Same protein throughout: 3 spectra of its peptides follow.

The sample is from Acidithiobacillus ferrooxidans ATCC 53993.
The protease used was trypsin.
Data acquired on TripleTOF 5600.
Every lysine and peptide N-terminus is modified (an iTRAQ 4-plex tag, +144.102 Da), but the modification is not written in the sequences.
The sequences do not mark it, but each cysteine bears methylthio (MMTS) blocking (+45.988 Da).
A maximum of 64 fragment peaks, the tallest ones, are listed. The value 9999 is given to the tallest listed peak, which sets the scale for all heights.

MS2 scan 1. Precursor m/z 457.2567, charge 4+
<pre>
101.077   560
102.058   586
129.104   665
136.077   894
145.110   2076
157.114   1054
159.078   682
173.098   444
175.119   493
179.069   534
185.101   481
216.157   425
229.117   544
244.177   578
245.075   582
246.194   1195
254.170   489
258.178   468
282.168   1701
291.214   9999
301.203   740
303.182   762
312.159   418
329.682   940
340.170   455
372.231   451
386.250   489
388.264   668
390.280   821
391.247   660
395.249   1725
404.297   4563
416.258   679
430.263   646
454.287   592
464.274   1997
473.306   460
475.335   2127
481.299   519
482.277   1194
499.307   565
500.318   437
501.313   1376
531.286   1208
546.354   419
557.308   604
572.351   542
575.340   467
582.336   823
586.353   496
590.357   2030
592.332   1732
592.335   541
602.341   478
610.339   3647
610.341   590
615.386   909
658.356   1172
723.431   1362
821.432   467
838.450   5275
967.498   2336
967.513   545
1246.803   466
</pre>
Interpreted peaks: 291.214: y1 +K, 404.297: y2 +L, 475.335: y3 +A, 590.357: y4 +D, 282.168: b1 +H, 395.249: b2 +L, 482.277: b3 +S, 610.341: b4 +Q, 723.431: b5 +L, 838.450: b6 +D, 967.498: b7 +E, 572.351: y4-H2O, 464.274: b3-H2O, 592.332: b4-H2O, 821.432: b6-NH3, 254.170: a1, 454.287: a3, 229.117: int. LD, 245.075: int. DE, 145.110: intact tag
Proposed peptide: HLSQLDELGVDALK
Reliability: 99%
Runners-up: none

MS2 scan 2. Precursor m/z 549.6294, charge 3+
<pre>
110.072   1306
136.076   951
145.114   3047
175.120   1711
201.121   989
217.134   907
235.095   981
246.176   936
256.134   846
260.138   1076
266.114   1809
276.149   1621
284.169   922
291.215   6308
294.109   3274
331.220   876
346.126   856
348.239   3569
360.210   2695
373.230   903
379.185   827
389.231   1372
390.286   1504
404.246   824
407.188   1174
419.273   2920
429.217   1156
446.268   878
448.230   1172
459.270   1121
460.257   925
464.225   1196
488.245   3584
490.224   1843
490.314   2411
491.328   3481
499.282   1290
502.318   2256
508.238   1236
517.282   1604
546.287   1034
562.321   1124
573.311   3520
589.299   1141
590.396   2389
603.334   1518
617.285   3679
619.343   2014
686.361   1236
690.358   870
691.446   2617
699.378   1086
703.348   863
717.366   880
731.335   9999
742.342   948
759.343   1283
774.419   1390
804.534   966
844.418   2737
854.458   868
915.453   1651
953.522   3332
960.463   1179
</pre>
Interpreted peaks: 291.215: y1 +K, 348.239: y2 +G, 419.273: y3 +A, 490.314: y4 +A, 619.343: y5 +E, 488.245: b3 +VED, 617.285: b4 +E, 731.335: b5 +N, 844.418: b6 +I, 915.453: b7 +A, 460.257: a3, 589.299: a4
Proposed peptide: VEDENIALEAAGK
Reliability: 99%
Runners-up: none

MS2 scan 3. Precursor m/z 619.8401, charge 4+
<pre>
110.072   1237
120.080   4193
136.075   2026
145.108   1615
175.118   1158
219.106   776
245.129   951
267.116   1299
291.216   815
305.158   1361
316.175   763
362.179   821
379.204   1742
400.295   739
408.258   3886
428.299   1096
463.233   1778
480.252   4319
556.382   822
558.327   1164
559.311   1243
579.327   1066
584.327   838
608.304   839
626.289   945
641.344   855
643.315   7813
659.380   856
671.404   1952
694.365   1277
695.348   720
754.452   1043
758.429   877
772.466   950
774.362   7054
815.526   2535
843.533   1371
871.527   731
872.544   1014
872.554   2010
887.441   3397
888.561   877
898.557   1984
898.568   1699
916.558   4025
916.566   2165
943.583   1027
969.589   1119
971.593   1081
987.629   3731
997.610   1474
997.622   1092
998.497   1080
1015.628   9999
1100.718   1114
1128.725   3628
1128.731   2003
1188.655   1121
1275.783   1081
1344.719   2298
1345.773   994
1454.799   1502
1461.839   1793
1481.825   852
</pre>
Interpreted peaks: 175.118: y1 +R, 379.204: y3 +GF, 480.252: y4 +T, 643.315: y5 +Y, 774.362: y6 +M, 887.441: y7 +L, 428.299: b3 +LGI, 815.526: b5 +KD, 408.258: b5++, 916.566: b6 +T, 1015.628: b7 +V, 1128.725: b8 +I, 1275.783: b9 +F, 1461.839: b11 +AD, 305.158: y2-NH3, 362.179: y3-NH3, 463.233: y4-NH3, 626.289: y5-NH3, 898.557: b6-H2O, 997.622: b7-H2O, 400.295: a3, 1100.718: a8, 245.129: int. LM, 120.080: immonium F, 136.075: immonium Y, 145.108: intact tag
Proposed peptide: LGIKDTVIFADQLMYTGFR
Reliability: 99%
Runners-up: none

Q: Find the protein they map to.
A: DNA-directed RNA polymerase subunit beta' (rpoC, B7J461).

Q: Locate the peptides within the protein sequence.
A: LGIKDTVIFADQLMYTGFR (599-617), HLSQLDELGVDALK (855-868), VEDENIALEAAGK (1272-1284).

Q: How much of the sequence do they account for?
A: Coverage by residue: 46 of 1384 (3%).